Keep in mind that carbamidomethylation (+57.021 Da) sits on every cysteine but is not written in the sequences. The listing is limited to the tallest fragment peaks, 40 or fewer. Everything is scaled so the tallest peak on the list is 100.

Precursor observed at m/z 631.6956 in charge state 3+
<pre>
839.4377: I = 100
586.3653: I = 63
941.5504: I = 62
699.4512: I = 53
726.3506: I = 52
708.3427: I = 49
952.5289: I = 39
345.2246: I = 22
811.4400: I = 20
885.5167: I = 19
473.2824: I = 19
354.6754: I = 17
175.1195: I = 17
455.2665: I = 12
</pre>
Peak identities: 175.1195 y1 +R; 345.2246 y3 +GL; 473.2824 y4 +Q; 586.3653 y5 +L; 699.4512 y6 +L; 941.5504 y8 +NQ; 726.3506 b6; 839.4377 b7 +L; 952.5289 b8 +L; 708.3427 b6-H2O; 354.6754 b6-H2O++; 811.4400 a7
Putative peptide: RDSH[+15.9949]LTLLNQLLQGLR
Chance of being right: 70%
Neutral mass: 1892.065 Da

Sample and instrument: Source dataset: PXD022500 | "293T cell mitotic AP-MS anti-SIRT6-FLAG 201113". Organism(s): Homo sapiens. Recorded for this sample: strain: HEK293T; material: cells; treatment: paclitaxel (mitotic arrest); time: mitosis; medium: DMEM with 10% fetal bovine serum; extract: anti-FLAG immunoprecipitation, in-gel digest. The peptides come from proteins digested with trypsin. Instrument: Q Exactive HF, HCD.